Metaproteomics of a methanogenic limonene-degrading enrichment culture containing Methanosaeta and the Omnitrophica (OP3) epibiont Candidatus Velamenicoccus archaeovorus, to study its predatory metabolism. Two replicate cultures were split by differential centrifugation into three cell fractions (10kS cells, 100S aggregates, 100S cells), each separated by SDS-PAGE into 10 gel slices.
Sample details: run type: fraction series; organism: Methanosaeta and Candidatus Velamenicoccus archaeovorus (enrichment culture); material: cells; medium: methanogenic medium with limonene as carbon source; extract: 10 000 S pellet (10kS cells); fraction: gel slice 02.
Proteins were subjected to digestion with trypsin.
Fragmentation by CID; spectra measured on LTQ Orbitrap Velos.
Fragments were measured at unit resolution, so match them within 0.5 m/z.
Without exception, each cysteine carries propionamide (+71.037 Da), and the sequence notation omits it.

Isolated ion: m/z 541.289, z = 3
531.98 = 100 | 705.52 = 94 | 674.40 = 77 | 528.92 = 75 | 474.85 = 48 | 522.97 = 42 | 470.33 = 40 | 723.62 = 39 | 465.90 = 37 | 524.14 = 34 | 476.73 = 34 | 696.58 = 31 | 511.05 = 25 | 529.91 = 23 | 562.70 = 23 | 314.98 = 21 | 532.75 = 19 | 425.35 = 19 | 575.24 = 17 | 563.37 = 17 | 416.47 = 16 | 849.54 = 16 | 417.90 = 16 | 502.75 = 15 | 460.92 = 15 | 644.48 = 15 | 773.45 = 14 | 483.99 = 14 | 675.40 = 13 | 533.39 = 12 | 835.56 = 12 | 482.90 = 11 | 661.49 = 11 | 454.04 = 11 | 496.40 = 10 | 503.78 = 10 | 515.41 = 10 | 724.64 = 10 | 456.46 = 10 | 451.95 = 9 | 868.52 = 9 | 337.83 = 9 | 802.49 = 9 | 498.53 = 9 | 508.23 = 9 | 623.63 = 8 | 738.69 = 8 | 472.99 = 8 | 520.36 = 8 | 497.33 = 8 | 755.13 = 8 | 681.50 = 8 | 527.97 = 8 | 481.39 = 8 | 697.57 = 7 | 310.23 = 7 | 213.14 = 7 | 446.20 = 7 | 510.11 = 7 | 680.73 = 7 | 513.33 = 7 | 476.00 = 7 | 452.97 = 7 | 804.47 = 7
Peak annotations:
y(5): 575.24
y(6): 674.40
y(6)^2: 337.83
y(7): 773.45
y(13)^2: 705.52
y(14)^2: 755.13
b(2): 213.14
b(5): 520.36
b(8): 849.54
b(8)^2: 425.35
b(9)^2: 474.85
b(14)^2: 738.69
b(9)-H2O^2: 465.90
y(6)+i: 675.40
Assignment: LVAVHNNTVVTDPDK - almost certain, 99%
Calculated monoisotopic mass: 1620.8471 Da
Share of listed intensity explained: 30%
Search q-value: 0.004